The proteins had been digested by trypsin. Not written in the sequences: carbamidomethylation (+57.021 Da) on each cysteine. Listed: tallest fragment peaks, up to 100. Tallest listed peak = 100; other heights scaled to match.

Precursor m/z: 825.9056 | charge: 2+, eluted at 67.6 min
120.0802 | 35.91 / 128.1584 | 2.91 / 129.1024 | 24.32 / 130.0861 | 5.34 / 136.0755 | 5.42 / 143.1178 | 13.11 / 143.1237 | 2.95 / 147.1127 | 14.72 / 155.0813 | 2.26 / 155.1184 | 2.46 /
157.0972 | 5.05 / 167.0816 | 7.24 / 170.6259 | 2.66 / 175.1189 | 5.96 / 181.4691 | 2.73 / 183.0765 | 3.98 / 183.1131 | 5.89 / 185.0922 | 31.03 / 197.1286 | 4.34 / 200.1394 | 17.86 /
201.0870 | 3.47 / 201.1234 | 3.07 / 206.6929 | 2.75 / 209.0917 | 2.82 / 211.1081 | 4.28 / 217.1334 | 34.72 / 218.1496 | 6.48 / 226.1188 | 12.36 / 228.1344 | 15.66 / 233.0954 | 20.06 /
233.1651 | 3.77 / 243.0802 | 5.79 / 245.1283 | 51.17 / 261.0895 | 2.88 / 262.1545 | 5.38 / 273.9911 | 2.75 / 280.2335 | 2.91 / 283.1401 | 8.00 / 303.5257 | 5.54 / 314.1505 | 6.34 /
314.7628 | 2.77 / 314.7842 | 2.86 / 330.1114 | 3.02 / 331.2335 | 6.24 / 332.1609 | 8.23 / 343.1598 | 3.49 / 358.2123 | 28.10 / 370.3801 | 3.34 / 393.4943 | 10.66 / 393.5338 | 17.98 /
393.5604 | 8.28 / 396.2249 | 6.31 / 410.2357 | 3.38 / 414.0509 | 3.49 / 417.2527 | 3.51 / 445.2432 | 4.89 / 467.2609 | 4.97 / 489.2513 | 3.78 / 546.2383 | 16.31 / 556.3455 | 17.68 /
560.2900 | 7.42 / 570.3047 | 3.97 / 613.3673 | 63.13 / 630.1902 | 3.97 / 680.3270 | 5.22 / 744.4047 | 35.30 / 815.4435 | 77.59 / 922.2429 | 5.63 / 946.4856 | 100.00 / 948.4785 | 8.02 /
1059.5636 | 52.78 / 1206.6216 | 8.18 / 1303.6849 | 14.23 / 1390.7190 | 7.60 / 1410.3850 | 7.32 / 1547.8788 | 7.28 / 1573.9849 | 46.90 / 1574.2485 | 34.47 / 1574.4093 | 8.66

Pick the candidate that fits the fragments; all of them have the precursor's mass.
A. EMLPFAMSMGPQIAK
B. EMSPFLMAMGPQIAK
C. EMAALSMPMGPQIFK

B - EMSPFLMAMGPQIAK. Matched b and y ions: 8 for A, 13 for B and 3 for C.

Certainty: 0.99
Identified fragments: y1 at 147.11 | y2 at 218.15 | y3 at 331.23 | y5 at 556.35 | y6 at 613.37 | y7 at 744.40 | y8 at 815.44 | y9 at 946.49 | y10 at 1059.56 | y11 at 1206.62 | y12 at 1303.68 | y13 at 1390.72 | b2 at 261.09 | y1-H2O at 129.10 | y1-NH3 at 130.09 | y2-H2O at 200.14 | y2-NH3 at 201.12 | b2-H2O at 243.08 | b3-H2O at 330.11 | a2 at 233.10 | int GP at 155.08 | int SP-CO at 157.10 | int SP-H2O at 167.08 | int SP at 185.09 | int PF-CO at 217.13 | int PQ at 226.12 | int PF at 245.13 | int GPQ at 283.14 | int SPF-H2O at 314.15 | int SPF at 332.16 | int PFL at 358.21 | int GPQI at 396.22 | int SPFL at 445.24 | int PFLM at 489.25 | int PFLMA at 560.29 | imm. F at 120.08